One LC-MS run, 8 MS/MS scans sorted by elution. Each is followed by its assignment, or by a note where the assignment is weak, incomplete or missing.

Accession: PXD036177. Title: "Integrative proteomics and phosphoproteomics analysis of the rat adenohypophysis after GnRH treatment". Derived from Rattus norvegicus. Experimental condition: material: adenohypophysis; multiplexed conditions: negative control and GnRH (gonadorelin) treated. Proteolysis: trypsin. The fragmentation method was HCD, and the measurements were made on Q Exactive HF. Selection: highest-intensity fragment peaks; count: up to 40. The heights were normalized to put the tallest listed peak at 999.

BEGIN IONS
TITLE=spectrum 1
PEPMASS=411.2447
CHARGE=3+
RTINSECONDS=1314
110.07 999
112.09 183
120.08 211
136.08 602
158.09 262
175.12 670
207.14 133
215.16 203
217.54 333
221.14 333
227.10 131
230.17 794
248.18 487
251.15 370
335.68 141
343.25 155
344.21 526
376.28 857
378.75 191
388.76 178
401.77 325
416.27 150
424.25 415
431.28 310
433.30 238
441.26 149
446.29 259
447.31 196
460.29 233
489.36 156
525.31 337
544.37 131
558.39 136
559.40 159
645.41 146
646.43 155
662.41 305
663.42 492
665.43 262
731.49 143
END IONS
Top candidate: [TMT6plex]-GGPPPAPGVPR selected as M+1
Confidence: possible, 60%
Measured neutral mass: 1230.712 Da (M+1 peak)
Explained peaks:
  112.09 immonium R-17
  158.09 y1-17
  175.12 y1
  230.17 tag ion
  344.21 b2
  441.26 b3
  525.31 y5

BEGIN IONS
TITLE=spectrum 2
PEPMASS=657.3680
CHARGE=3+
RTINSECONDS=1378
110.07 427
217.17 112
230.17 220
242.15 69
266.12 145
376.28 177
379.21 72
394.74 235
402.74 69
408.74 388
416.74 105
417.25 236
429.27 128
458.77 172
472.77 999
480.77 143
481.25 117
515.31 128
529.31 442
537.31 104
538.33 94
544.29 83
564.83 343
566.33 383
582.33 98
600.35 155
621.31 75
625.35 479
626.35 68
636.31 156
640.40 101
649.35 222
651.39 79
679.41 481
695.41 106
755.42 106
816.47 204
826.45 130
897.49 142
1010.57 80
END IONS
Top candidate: unknown
Measured neutral mass: 1969.082 Da

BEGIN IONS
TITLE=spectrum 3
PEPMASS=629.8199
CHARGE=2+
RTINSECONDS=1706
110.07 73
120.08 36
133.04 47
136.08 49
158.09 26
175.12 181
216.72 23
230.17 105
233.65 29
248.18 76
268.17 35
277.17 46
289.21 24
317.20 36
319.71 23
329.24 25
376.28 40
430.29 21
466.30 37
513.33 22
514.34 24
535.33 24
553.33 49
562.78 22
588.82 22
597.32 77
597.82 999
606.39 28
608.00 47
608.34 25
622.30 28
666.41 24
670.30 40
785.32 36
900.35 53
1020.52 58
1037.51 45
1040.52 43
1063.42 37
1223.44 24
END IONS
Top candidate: [TMT6plex]-SLM[Oxidation]FGTSDR
Confidence: possible, 45%
Measured neutral mass: 1257.625 Da
Explained peaks:
  120.08 immonium F
  158.09 y1-17
  175.12 y1
  230.17 tag ion
  289.21 a1
  317.20 b1
  430.29 b2
  513.33 b3-64
  597.82 precursor-64^2+
  1020.52 b8-64

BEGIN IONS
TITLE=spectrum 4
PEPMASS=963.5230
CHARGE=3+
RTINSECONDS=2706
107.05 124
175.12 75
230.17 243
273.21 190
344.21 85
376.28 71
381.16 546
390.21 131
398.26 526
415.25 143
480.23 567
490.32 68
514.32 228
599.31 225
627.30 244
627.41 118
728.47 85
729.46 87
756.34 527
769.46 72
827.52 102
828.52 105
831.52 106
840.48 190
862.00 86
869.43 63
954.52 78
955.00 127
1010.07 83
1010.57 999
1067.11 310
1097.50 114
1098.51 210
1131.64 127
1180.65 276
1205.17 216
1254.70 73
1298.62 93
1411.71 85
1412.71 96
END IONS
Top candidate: [TMT6plex]-C[Trioxidation]VFELPAENAK[TMT6plex]PHDVEINK[TMT6plex]
Confidence: probable, 90%
Modifications: a TMT 6/10/11-plex tag on the N-terminus, trioxidation on C1, a TMT 6/10/11-plex tag on K11 and a TMT 6/10/11-plex tag on K19
Calculated monoisotopic mass: 2887.5358 Da
Explained intensity: 63%
Measured neutral mass: 2887.547 Da
Explained peaks:
  230.17 tag ion
  376.28 y1
  381.16 b1
  480.23 b2
  490.32 y2
  599.31 a3
  627.30 b3
  756.34 b4
  769.46 y9^2+
  831.52 y5
  840.48 internal PAENAK[TMT6plex]
  862.00 y11^2+
  869.43 b5
  1010.57 y14^2+
  1067.11 y15^2+
  1131.64 y16^2+
  1180.65 y8
  1205.17 y17^2+
  1254.70 y18^2+

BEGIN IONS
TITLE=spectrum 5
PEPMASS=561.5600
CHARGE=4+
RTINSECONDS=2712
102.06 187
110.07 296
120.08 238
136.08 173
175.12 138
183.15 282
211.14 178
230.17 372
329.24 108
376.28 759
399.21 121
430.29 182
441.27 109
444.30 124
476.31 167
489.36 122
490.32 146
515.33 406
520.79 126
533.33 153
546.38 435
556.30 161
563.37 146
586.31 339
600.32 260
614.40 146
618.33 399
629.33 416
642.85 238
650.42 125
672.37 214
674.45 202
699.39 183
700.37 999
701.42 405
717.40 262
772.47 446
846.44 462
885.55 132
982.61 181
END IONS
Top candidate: [TMT6plex]-DVSSVELLMN[Deamidated]NHQGIK[TMT6plex]
Confidence: possible, 50%
Competing matches: [TMT6plex]-DVSSVELLMNN[Deamidated]HQGIK[TMT6plex] (possible, 45%)
The peaks do not settle the modification site.
Measured neutral mass: 2242.211 Da
Explained peaks for the first candidate:
  102.06 immonium E
  110.07 immonium H
  230.17 tag ion
  376.28 y1
  489.36 y2
  520.79 y7^2+
  546.38 y3
  586.31 y8^2+
  600.32 b4-18
  618.33 b4
  642.85 y9^2+
  674.45 y4
  699.39 y10^2+
  717.40 b5
  846.44 b6

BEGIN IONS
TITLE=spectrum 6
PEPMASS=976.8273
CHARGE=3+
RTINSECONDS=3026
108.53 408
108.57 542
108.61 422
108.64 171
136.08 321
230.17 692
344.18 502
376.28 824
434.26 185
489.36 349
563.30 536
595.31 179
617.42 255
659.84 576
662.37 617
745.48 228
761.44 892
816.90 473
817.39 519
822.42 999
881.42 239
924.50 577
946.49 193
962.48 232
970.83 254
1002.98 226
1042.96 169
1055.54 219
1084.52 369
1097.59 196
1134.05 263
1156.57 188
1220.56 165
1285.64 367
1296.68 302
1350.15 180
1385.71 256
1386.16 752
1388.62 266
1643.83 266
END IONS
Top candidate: [TMT6plex]-GFEVVYMTEPIDEYC[Carbamidomethyl]VQQLK[TMT6plex] with a sodium ion in place of a proton (+21.982 Da) (unlocalised)
Confidence: probable, 90%
Measured neutral mass: 2927.460 Da
Explained peaks:
  136.08 immonium Y
  230.17 tag ion
  376.28 y1
  434.26 b2
  489.36 y2
  563.30 b3
  617.42 y3
  659.84 y8^2+
  662.37 b4
  745.48 y4
  761.44 b5
  822.42 y11^2+
  924.50 b6
  970.83 precursor-18^3+
  1002.98 y14^2+
  1055.54 b7
  1084.52 y15^2+
  1134.05 y16^2+
  1285.64 b9
  1643.83 y11

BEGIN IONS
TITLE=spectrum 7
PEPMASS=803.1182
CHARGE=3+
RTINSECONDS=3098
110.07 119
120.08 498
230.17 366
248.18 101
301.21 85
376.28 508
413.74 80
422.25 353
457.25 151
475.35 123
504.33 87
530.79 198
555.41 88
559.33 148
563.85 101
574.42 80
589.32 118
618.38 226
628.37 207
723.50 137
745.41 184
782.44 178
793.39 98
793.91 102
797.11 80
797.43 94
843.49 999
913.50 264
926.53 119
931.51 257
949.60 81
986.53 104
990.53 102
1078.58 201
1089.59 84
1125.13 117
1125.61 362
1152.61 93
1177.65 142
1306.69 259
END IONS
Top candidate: [TMT6plex]-AFVEFLTDEIK[TMT6plex]EEK[TMT6plex] with a sodium ion in place of a proton (+21.982 Da); the site is not settled
Confidence: possible, 40%
Measured neutral mass: 2406.333 Da
Explained peaks:
  120.08 immonium F
  230.17 tag ion
  301.21 b1
  376.28 y1
  563.85 y5^2+
  628.37 y6^2+
  797.11 precursor-18^3+
  1152.61 b8

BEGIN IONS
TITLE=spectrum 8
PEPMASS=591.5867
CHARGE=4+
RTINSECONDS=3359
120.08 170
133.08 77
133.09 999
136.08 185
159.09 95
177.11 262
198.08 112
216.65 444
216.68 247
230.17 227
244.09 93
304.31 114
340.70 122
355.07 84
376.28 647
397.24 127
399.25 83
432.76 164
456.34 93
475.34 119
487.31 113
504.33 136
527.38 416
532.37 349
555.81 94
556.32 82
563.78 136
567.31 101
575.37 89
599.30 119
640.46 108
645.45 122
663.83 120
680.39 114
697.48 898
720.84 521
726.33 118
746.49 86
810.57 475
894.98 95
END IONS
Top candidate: [TMT6plex]-ILAIGLINEALDEGDAQK[TMT6plex] + a sodium ion in place of a proton (+21.982 Da) (site open)
Confidence: probable, 90%
Measured neutral mass: 2362.318 Da
Explained peaks:
  230.17 tag ion
  244.09 internal NE
  376.28 y1
  456.34 b2
  487.31 y2-17
  504.33 y2
  527.38 b3
  563.78 y8^2+
  575.37 y3
  599.30 y9^2+
  640.46 b4
  663.83 y10^2+
  697.48 b5
  720.84 y11^2+
  810.57 b6